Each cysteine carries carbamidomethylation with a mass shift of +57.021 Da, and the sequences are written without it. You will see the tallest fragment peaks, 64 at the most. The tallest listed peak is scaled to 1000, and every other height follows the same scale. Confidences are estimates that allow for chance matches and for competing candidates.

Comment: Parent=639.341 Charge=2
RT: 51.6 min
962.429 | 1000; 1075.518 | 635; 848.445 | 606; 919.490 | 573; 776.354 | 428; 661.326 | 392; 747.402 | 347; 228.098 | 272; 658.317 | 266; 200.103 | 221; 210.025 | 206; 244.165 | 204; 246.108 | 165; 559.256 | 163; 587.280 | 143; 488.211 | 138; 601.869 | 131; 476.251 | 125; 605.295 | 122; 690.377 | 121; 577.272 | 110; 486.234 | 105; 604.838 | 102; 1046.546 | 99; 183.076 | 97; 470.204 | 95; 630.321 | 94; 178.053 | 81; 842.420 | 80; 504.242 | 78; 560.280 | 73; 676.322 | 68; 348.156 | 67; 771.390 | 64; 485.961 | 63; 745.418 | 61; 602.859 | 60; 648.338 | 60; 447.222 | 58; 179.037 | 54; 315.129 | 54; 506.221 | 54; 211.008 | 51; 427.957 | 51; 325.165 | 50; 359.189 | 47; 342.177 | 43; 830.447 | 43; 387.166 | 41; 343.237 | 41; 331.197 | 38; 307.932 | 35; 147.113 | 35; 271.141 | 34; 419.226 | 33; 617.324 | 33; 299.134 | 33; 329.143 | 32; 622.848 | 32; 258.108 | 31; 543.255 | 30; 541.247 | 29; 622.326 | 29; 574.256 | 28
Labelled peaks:
mz,ion
848.45,y8
919.49,y9
747.40,y7
228.10,b3-18
244.17,y2
246.11,b3
690.38,y6
348.16,internal-PSY
447.22,internal-PSYV
359.19,b4
830.45,y8-18
343.24,y3
331.20,a4
147.11,y1
Peptide call: SSALATGPSYVPK
Reliability: 0.99
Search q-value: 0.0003 | Observed mass: 1276.667 Da | Order not fixed by the main ion series: S1-A3, P8-Y10

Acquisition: Sample species: Chlamydomonas reinhardtii. Sample conditions: material: isolated lipid droplets; treatment: nitrogen starvation; genotype: abhd1-1 knockout. The proteins had been digested by trypsin. Acquisition instrument: Q Exactive HF.